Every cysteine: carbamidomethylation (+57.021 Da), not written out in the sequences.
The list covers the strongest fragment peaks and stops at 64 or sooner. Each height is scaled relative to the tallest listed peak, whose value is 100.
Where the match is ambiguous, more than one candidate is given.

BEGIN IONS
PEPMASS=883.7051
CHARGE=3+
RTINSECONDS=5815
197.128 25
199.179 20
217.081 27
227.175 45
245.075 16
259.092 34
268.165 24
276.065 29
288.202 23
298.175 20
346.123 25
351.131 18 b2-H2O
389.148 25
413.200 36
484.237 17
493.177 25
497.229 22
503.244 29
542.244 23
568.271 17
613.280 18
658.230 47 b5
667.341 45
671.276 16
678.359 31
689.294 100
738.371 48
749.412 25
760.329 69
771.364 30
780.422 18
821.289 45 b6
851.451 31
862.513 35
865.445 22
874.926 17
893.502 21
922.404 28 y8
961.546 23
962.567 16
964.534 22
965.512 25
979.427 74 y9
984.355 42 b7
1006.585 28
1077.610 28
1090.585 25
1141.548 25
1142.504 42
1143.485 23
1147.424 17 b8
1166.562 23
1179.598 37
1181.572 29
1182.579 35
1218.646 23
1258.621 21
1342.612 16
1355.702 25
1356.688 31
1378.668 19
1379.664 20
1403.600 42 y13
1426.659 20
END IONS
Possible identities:
1. (ac)-YYSSDYYYVGGFYGGCNEALMK | 40%
2. another sequence or form | 60%

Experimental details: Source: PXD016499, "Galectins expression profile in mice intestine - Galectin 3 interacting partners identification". Species: Mus musculus. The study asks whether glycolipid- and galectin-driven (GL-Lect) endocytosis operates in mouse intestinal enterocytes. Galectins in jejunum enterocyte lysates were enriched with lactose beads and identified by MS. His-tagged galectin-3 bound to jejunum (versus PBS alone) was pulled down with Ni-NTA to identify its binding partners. Recorded for this sample: strain: C57BL/6; material: jejunum enterocytes. The digestion used trypsin. Method used for fragmentation: HCD.